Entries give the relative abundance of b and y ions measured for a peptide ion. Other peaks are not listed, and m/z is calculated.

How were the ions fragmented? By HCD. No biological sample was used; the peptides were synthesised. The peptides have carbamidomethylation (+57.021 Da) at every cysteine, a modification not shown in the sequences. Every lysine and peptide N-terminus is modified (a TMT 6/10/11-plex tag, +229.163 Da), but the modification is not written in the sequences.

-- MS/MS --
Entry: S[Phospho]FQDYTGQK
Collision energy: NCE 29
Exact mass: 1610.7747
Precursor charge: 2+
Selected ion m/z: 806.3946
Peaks
[376.276,93] y(1)
[397.169,42] b(1)
[413.237,5] y(5)(2+)
[504.334,12] y(2)
[561.356,41] y(3)
[662.403,28] y(4)
[672.296,12] b(3)
[787.323,47] b(4)
[825.467,100] y(5)
[940.494,26] y(6)
[950.386,5] b(5)
[1068.552,19] y(7)
[1215.621,34] y(8)
[1236.514,6] b(8)

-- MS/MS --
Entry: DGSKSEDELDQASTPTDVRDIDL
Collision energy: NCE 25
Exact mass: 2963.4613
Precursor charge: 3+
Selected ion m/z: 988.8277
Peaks
[345.197,15] b(1)
[423.758,3] b(4)(2+)
[522.272,3] y(9)(2+)
[531.795,9] b(6)(2+)
[589.309,55] b(7)(2+)
[631.341,4] y(5)
[653.830,12] b(8)(2+)
[710.372,13] b(9)(2+)
[730.409,62] y(6)
[767.885,100] b(10)(2+)
[831.915,33] b(11)(2+)
[845.436,3] y(7)
[867.433,48] b(12)(2+)
[910.949,22] b(13)(2+)
[946.484,2] y(8)
[961.473,51] b(14)(2+)
[1043.537,31] y(9)
[1060.523,3] b(16)(2+)
[1118.037,96] b(17)(2+)
[1144.584,11] y(10)
[1167.571,3] b(18)(2+)
[1231.616,19] y(11)
[1302.654,11] y(12)
[1310.643,20] y(22)(2+)
[1430.712,24] y(13)
[1545.739,2] y(14)
[1787.866,6] y(16)

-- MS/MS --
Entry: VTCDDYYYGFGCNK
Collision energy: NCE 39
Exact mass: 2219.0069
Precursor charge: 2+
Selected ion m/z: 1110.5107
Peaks
[329.239,55] b(1)
[376.276,33] y(1)
[430.286,20] b(2)
[490.319,26] y(2)
[590.317,8] b(3)
[650.349,14] y(3)
[705.344,40] b(4)
[707.371,44] y(4)
[820.371,100] b(5)
[854.439,24] y(5)
[911.461,48] y(6)
[983.434,36] b(6)
[1074.524,33] y(7)
[1146.497,30] b(7)
[1237.587,14] y(8)
[1309.561,11] b(8)
[1366.582,7] b(9)
[1400.651,13] y(9)

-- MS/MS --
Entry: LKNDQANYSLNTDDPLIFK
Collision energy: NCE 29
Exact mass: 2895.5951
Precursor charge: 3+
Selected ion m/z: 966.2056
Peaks
[343.254,8] b(1)
[376.276,37] y(1)
[423.786,9] y(5)(2+)
[465.295,54] b(4)(2+)
[523.344,74] y(2)
[529.324,12] b(5)(2+)
[564.843,14] b(6)(2+)
[621.864,46] b(7)(2+)
[636.428,33] y(3)
[700.512,3] b(2)
[702.900,2] y(10)(2+)
[703.396,38] b(8)(2+)
[746.416,2] y(11)(2+)
[746.912,54] b(9)(2+)
[749.512,10] y(4)
[803.454,19] b(10)(2+)
[814.555,3] b(3)
[846.565,100] y(5)
[860.475,26] b(11)(2+)
[910.999,5] b(12)(2+)
[929.582,17] b(4)
[968.512,15] b(13)(2+)
[1026.026,38] b(14)(2+)
[1057.641,8] b(5)
[1074.552,3] b(15)(2+)
[1076.619,19] y(7)
[1128.678,8] b(6)
[1131.094,5] b(16)(2+)
[1177.667,17] y(8)
[1187.636,5] b(17)(2+)
[1242.721,11] b(7)
[1291.710,19] y(9)
[1404.794,6] y(10)
[1405.784,16] b(8)
[1491.826,8] y(11)
[1492.816,14] b(9)
[1605.900,4] b(10)

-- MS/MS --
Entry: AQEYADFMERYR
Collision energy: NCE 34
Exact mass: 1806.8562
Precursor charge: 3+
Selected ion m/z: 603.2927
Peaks
[175.119,12] y(1)
[247.645,14] y(3)(2+)
[301.207,6] b(1)
[312.167,1] y(4)(2+)
[338.182,4] y(2)
[377.687,1] y(5)(2+)
[429.266,9] b(2)
[451.221,100] y(6)(2+)
[494.283,1] y(3)
[508.735,4] y(7)(2+)
[544.253,2] y(8)(2+)
[558.308,29] b(3)
[623.326,1] y(4)
[625.785,9] y(9)(2+)
[690.306,1] y(10)(2+)
[721.372,10] b(4)
[735.848,6] b(10)(2+)
[754.335,5] y(11)(2+)
[792.409,4] b(5)
[901.435,3] y(6)
[907.436,31] b(6)
[1054.504,2] b(7)
[1314.587,1] b(9)

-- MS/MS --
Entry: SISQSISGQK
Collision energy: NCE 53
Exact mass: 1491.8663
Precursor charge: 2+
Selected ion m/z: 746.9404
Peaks
[317.202,100] b(1)
[376.276,18] y(1)
[430.286,28] b(2)
[504.334,4] y(2)
[517.318,22] b(3)
[561.356,7] y(3)
[645.377,18] b(4)
[648.388,7] y(4)
[732.409,9] b(5)
[761.472,1] y(5)

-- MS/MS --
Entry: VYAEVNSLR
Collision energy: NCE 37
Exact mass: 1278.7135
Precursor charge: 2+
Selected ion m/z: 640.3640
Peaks
[175.119,77] y(1)
[288.203,10] y(2)
[329.239,55] b(1)
[375.235,9] y(3)
[489.278,7] y(4)
[492.302,29] b(2)
[563.339,32] b(3)
[588.346,37] y(5)
[692.382,100] b(4)
[717.389,10] y(6)
[788.426,25] y(7)
[791.450,43] b(5)
[905.493,27] b(6)
[951.489,73] y(8)
[992.525,20] b(7)

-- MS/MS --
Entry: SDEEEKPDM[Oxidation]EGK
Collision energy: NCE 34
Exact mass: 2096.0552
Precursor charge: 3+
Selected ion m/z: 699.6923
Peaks
[317.202,3] b(1)
[376.276,2] y(1)
[432.229,14] b(2)
[433.297,9] y(2)
[461.231,3] y(6)(2+)
[561.272,3] b(3)
[562.340,3] y(3)
[588.811,30] b(6)(2+)
[639.860,7] y(7)(2+)
[690.314,6] b(4)
[694.851,100] b(8)(2+)
[704.381,4] y(8)(2+)
[709.375,15] y(4)
[768.369,1] b(9)(2+)
[768.903,2] y(9)(2+)
[819.357,9] b(5)
[824.402,3] y(5)
[832.890,4] b(10)(2+)
[833.424,8] y(10)(2+)
[861.401,1] b(11)(2+)
[890.937,2] y(11)(2+)
[921.455,6] y(6)
[1176.615,2] b(6)
[1388.695,1] b(8)

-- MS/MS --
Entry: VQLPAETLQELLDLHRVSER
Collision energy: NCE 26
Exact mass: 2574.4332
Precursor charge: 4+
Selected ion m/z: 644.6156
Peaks
[175.119,4] y(1)
[323.685,1] y(5)(2+)
[329.239,3] b(1)
[392.215,3] y(6)(2+)
[448.757,13] y(7)(2+)
[457.297,38] b(2)
[498.939,6] y(12)(3+)
[506.270,8] y(8)(2+)
[536.634,6] y(13)(3+)
[562.812,20] y(9)(2+)
[570.381,100] b(3)
[613.330,1] y(15)(3+)
[619.354,31] y(10)(2+)
[669.360,13] y(17)(3+)
[683.875,55] y(11)(2+)
[738.471,23] b(5)
[747.905,83] y(12)(2+)
[804.447,20] y(13)(2+)
[854.971,17] y(14)(2+)
[867.514,18] b(6)
[896.506,1] y(7)
[919.492,8] y(15)(2+)
[955.010,6] y(16)(2+)
[968.561,15] b(7)
[1003.537,6] y(17)(2+)
[1081.646,4] b(8)

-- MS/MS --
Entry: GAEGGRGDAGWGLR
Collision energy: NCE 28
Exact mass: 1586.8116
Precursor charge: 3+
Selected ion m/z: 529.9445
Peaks
[465.236,100] b(8)(2+)
[529.265,25] b(10)(2+)
[551.281,50] y(11)(2+)
[659.362,25] y(6)

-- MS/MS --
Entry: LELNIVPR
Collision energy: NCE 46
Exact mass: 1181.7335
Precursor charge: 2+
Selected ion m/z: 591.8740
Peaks
[175.119,25] y(1)
[272.172,32] y(2)
[343.254,17] b(1)
[371.240,6] y(3)
[472.297,47] b(2)
[484.324,4] y(4)
[585.381,36] b(3)
[598.367,4] y(5)
[699.424,100] b(4)
[711.451,12] y(6)
[812.508,12] b(5)
[840.494,6] y(7)
[911.576,1] b(6)

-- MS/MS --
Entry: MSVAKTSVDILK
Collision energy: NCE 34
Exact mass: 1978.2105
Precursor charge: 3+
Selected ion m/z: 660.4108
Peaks
[361.211,22] b(1)
[376.276,64] y(1)
[448.243,22] b(2)
[488.307,14] b(5)(2+)
[489.360,26] y(2)
[538.831,12] b(6)(2+)
[547.311,15] b(3)
[582.347,19] b(7)(2+)
[602.444,40] y(3)
[618.348,16] b(4)
[631.881,13] b(8)(2+)
[681.442,6] y(8)(2+)
[689.394,100] b(9)(2+)
[716.961,14] y(9)(2+)
[717.471,25] y(4)
[745.936,18] b(10)(2+)
[766.495,5] y(10)(2+)
[802.478,13] b(11)(2+)
[810.011,20] y(11)(2+)
[816.539,8] y(5)
[903.571,20] y(6)
[1004.619,16] y(7)
[1377.781,8] b(9)

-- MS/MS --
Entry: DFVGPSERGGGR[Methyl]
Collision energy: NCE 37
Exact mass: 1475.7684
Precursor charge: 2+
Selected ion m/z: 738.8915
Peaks
[189.135,12] y(1)
[345.197,40] b(1)
[360.199,7] y(4)
[443.728,6] y(9)(2+)
[492.266,26] b(2)
[493.262,6] y(10)(2+)
[516.300,6] y(5)
[559.296,3] b(8)(2+)
[566.797,100] y(11)(2+)
[591.334,19] b(3)
[644.828,9] b(11)(2+)
[648.355,13] b(4)
[829.427,5] y(8)
[832.440,4] b(6)
[886.449,6] y(9)
[961.483,11] b(7)
[985.517,4] y(10)
[1132.586,8] y(11)
[1288.648,6] b(11)

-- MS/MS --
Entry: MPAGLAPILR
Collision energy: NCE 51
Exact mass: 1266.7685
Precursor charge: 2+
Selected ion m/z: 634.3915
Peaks
[175.119,100] y(1)
[285.192,3] y(5)(2+)
[288.203,14] y(2)
[361.211,87] b(1)
[401.287,2] y(3)
[458.263,6] b(2)
[498.340,20] y(4)
[529.301,17] b(3)
[569.377,9] y(5)
[586.322,86] b(4)
[682.461,2] y(6)
[699.406,46] b(5)
[739.482,7] y(7)
[770.443,20] b(6)
[810.520,9] y(8)
[907.572,15] y(9)